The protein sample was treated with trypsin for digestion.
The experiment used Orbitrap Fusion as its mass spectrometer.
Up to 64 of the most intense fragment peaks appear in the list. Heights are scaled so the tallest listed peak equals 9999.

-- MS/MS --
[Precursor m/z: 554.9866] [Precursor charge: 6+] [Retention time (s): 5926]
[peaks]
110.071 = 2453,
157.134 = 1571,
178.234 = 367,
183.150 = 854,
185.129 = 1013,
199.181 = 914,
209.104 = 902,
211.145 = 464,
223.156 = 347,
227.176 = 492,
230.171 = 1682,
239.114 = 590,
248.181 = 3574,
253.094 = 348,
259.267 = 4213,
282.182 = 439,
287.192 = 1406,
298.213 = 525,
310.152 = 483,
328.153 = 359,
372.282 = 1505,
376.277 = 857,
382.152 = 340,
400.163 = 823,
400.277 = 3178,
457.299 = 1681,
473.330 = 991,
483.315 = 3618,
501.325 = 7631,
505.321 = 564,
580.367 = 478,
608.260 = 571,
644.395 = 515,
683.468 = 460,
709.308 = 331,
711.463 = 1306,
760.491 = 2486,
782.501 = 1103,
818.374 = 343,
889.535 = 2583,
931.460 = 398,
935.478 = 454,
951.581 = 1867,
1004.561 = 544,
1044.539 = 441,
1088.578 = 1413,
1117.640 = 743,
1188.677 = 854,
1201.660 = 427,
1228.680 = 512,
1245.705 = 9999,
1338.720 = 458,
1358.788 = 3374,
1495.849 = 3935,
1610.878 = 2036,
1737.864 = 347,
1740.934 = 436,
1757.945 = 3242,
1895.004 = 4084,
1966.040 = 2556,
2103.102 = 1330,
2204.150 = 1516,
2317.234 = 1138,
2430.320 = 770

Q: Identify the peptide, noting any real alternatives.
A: {"(tmt)-GLTPLAILLTHAHFDHIGALDEVREK(tmt)": "99%"}

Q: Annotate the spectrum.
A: 110.071 Imm-H, 157.134 int LA-CO, 183.150 int PL-CO, 185.129 int LA, 199.181 int IL-CO, 209.104 int HA, 211.145 int PL, 227.176 int IL, 230.171 whole tag, 239.114 int TH, 253.094 int DH, 282.182 int PLA, 287.192 b1, 298.213 int LAI, 310.152 int THA, 372.282 a2, 376.277 y1, 400.163 int HFD, 400.277 b2, 473.330 a3, 483.315 b3-H2O, 501.325 b3, 505.321 y2, 580.367 b4-H2O, 644.395 y3-NH3, 683.468 a5, 711.463 b5, 760.491 y4, 782.501 b6, 889.535 y5, 1004.561 y6, 1117.640 y7, 1188.677 y8, 1228.680 y9-NH3, 1245.705 y9, 1358.788 y10, 1495.849 y11, 1610.878 y12, 1757.945 y13, 1895.004 y14, 1966.040 y15, 2103.102 y16, 2204.150 y17, 2317.234 y18, 2430.320 y19

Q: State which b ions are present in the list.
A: b1, b2, b3, b5 and b6.